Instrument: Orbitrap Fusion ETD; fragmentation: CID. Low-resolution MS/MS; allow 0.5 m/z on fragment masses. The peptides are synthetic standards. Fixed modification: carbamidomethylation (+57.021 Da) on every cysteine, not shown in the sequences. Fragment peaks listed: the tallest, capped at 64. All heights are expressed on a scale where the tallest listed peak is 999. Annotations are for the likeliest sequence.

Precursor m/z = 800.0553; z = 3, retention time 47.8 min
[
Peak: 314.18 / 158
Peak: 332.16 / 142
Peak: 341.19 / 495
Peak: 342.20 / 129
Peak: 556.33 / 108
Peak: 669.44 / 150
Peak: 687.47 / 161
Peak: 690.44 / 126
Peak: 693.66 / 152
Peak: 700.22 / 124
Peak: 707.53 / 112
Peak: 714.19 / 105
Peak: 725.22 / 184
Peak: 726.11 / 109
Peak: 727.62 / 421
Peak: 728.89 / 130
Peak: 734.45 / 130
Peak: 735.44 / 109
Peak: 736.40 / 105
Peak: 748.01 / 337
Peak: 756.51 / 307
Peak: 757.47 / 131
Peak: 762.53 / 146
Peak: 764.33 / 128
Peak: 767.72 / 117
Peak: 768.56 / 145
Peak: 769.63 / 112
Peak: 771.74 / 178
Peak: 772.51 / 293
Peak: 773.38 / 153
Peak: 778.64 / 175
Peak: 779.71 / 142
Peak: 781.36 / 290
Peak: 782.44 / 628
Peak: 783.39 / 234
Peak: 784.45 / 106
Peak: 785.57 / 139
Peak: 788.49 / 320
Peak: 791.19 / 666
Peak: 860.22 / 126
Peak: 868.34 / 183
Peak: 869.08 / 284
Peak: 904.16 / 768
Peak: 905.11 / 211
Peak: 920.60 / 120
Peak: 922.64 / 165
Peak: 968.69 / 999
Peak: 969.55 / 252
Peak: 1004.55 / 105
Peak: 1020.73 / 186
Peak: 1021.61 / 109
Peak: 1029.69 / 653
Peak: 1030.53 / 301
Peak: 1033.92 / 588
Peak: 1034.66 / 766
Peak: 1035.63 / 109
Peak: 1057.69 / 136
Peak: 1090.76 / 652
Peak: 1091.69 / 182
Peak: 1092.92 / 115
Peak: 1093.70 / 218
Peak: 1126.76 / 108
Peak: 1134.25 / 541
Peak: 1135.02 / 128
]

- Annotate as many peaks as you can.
  968.69: y17(2+), 904.16: y16(2+) or b8, 791.19: b7, 1029.69: b18(2+), 1090.76: y19(2+), 1033.92: y18(2+), 1134.25: y20(2+), 341.19: y3, 727.62: y19(3+), 748.01: y13(2+), 756.51: y20(3+), 781.36: y7-H2O, 868.34: y15(2+), 922.64: b16(2+), 332.16: b3 or b6(2+), 690.44: y12(2+), 1126.76: b20(2+)

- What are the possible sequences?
  1) MSLMEAQIDTNVEHMIVDPPK: 99%

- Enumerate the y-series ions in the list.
  y3, y12, y13, y15, y17, y18, y19 and y20.

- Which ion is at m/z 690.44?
  The peak at m/z 690.44 is y12(2+): the last 12 residues (TNVEHMIVDPPK), charge 2+.

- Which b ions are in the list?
  b7, b16, b18 and b20.

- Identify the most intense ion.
  Peak m/z 968.69 -> y17(2+): the last 17 residues (EAQIDTNVEHMIVDPPK), charge 2+.